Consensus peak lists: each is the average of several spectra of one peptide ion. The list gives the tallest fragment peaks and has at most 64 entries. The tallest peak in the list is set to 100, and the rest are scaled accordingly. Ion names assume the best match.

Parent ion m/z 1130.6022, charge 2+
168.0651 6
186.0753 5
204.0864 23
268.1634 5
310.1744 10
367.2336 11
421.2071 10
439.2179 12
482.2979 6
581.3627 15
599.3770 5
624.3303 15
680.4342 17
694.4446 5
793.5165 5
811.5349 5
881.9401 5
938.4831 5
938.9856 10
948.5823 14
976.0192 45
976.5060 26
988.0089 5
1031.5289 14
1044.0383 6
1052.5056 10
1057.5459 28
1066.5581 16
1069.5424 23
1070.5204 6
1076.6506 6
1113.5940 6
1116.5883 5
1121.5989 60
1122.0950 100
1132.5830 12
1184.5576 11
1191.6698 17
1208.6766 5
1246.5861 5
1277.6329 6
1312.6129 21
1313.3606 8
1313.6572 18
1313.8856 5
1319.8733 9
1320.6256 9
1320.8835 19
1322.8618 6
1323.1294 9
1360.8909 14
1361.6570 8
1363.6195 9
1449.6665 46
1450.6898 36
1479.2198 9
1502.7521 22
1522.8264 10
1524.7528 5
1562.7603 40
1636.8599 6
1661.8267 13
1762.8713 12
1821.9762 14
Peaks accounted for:
| m/z | ion |
|---|---|
| 310.1744 | y2 |
| 439.2179 | y3 |
| 1069.5424 | y8 |
| 1184.5576 | y9 |
| 1312.6129 | y10 |
| 1449.6665 | y11 |
| 1562.7603 | y12 |
| 1661.8267 | y13 |
| 1762.8713 | y14 |
| 881.9401 | y14^2 |
| 938.4831 | y15^2 |
| 988.0089 | y16^2 |
| 1031.5289 | y17^2 |
| 599.3770 | b6 |
| 811.5349 | b8 |
| 948.5823 | b9 |
| 1076.6506 | b10 |
| 1191.6698 | b11 |
| 1821.9762 | b16 |
| 976.0192 | b17^2 |
| 1057.5459 | b18^2 |
| 421.2071 | y3-H2O |
| 1052.5056 | y8-NH3 |
| 268.1634 | b3-H2O |
| 367.2336 | b4-H2O |
| 581.3627 | b6-H2O |
| 680.4342 | b7-H2O |
| 793.5165 | b8-H2O |
| 1121.5989 | precursor-H2O^2 |
| 1122.0950 | precursor-NH3^2 |
| 938.9856 | y15^2 isotope |
| 976.5060 | b17^2 isotope |
| 1450.6898 | y11 isotope |
Peptide call: VVSVLTVLHQDW(ox)LNGK(ox)EYK
Chance of being right: 0.99
Lower-ranked matches: nothing close
Modifications: oxidation on W12 and oxidation on K16
Chemical formula: C103H162N26O31
Calculated mass: 2259.1899 Da
Bonds covered: 13 of 18

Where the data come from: Fragment ions were generated by HCD.